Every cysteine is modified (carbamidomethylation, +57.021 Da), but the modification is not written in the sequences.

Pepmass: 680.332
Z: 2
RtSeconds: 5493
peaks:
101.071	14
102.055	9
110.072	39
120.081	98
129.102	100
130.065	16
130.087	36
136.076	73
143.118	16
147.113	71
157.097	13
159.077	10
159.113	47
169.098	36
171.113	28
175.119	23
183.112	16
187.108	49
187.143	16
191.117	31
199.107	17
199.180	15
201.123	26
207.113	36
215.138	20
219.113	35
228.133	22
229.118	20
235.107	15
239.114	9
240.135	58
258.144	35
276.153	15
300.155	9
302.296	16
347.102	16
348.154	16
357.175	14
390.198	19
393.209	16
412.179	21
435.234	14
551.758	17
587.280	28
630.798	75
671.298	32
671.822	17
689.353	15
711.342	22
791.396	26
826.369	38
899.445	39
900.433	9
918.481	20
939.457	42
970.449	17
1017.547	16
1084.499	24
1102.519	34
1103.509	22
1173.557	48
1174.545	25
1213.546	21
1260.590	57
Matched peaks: 147.113 is y1; 276.153 is y2; 390.198 is y3; 689.353 is y5; 826.369 is y6; 939.457 is y7; 1102.519 is y8; 551.758 is y8^2; 1173.557 is y9; 587.280 is y9^2; 1260.590 is y10; 630.798 is y10^2; 187.108 is b2; 258.144 is b3; 671.298 is b6; 970.449 is b8; 1084.499 is b9; 1213.546 is b10; 129.102 is y1-H2O; 130.087 is y1-NH3; 169.098 is b2-H2O; 240.135 is b3-H2O; 159.113 is a2; 671.822 is p-NH3^2; 159.077 is int SA; 207.113 is int AY-CO; 228.133 is int IN; 235.107 is int AY; 357.175 is int INE; 102.055 is Imm-E; 136.076 is Imm-Y
ID: VSAYIDWINEK + a sodium ion in place of a proton (+21.982 Da) (site open) [90%]

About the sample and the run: Protease used: trypsin.